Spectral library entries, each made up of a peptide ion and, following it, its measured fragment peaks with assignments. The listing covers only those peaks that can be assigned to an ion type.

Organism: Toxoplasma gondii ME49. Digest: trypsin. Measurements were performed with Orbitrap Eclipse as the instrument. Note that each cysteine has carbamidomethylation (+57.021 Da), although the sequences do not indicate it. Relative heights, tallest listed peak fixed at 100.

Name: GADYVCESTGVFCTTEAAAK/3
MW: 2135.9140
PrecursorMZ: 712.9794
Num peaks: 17
120.081 79 imm. F
129.102 28 y1-H2O
133.043 27 imm. C(cam)
136.076 32 imm. Y
147.113 14 y1
218.149 13 y2
244.093 27 b3
290.080 20 internal CE
360.223 19 y4
426.201 22 y8++
489.272 18 y5
506.225 16 b5
590.319 30 y6
691.364 72 y7
851.393 100 y8
998.460 93 y9
1040.407 19 b10
How sure: almost certain, 99%

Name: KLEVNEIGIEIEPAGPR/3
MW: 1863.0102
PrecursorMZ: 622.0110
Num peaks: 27
129.065 4 internal AG
143.118 10 internal IG-CO
158.091 6 y1-NH3
171.113 7 internal IG
175.119 8 y1
215.140 16 internal LE-CO
243.134 13 internal LE
244.094 9 internal NE
249.146 20 y5++
300.155 6 internal EIG
329.192 9 y3
400.232 13 y4
480.260 9 y5-NH3
497.284 100 y5
608.320 6 y6-H2O
609.305 7 y6-NH3
626.328 28 y6
695.372 7 b6-H2O
713.383 25 b6
739.411 48 y7
826.469 8 b7
850.443 7 y8-H2O
868.454 38 y8
883.492 37 b8
996.575 16 b9
1038.560 20 y10
1125.611 20 b10
How sure: almost certain, 99%